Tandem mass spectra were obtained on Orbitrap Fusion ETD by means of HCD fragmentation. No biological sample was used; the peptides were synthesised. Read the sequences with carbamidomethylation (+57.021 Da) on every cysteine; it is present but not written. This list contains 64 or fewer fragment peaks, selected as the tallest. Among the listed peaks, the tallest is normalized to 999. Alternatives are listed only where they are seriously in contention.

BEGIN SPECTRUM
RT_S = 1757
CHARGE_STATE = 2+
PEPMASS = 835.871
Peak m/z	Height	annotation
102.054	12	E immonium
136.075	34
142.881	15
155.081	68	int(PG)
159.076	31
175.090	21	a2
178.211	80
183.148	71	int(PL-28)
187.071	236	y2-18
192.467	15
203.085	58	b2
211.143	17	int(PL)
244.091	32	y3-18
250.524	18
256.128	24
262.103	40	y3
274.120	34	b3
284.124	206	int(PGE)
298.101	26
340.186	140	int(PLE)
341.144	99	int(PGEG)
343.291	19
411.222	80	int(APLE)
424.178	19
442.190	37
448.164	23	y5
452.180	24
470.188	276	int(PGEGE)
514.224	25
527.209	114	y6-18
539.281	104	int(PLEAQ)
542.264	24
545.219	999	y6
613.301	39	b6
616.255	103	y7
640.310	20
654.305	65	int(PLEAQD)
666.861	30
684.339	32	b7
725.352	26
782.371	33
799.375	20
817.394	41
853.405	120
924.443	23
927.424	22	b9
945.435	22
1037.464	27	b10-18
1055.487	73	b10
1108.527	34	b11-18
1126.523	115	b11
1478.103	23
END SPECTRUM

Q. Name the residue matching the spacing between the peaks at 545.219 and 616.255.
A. A difference of 71.036 is observed; it matches alanine (A), residue mass 71.037.

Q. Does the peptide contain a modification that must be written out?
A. No modifications to list.

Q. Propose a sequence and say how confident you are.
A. MAAPLEAQDQAPGEGEG
Estimated confidence: firm